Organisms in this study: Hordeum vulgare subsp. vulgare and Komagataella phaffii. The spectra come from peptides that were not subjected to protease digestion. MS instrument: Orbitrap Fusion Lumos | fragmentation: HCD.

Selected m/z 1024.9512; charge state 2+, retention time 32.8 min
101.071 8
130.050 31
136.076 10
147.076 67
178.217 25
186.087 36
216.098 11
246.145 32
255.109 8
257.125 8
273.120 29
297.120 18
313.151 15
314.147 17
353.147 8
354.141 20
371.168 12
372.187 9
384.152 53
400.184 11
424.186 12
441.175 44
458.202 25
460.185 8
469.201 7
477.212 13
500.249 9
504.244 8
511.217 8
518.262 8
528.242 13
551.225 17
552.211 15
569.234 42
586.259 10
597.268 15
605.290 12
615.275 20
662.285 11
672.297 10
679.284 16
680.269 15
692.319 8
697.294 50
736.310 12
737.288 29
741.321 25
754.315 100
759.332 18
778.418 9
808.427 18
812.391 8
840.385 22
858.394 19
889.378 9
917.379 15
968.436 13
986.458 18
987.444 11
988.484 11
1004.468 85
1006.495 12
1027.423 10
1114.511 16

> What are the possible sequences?
1. [-17.0265]-QSGQGQQGYQPSGASSQGSVQ (99%)

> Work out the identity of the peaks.
754.315 [b8], 1004.468 [y11], 147.076 [y1], 384.152 [b4], 697.294 [b7], 441.175 [b5], 569.234 [b6], 186.087 [int(GQ)], 246.145 [y2], 130.050 [y1-NH3], 273.120 [int(SGQ)], 737.288 [b8-NH3], 986.458 [y11-H2O], 314.147 [int(QGQ)], 551.225 [b6-H2O], 1114.511 [y12-H2O], 679.284 [b7-H2O], 552.211 [b6-NH3], 313.151 [int(QPS)], 917.379 [b9], 680.269 [b7-NH3], 477.212 [int(QQGY)], 605.290 [y6], 736.310 [b8-H2O], 371.168 [int(GQGQ)], 216.098 [int(SQ)], 400.184 [int(PSGAS)], 987.444 [y11-NH3], 136.076 [imm Y], 1027.423 [b10-H2O], 500.249 [y5-H2O], 372.187 [y4-H2O], 889.378 [a9], 255.109 [int(SGQ-H2O)], 518.262 [y5], 257.125 [int(QQ)], 101.071 [imm Q], 692.319 [y7]

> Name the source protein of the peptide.
D hordein (A0A8I6WKF6, Hordeum vulgare), residues 436 to 456 (shared; other genes: 2).

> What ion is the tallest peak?
m/z 754.315 = b8; the first 8 residues (QSGQGQQG), charge 1+.

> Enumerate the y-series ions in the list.
y1, y2, y5, y6, y7 and y11.

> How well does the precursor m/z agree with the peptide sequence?
The computed m/z is 1024.9488; the error is therefore +2.3 ppm.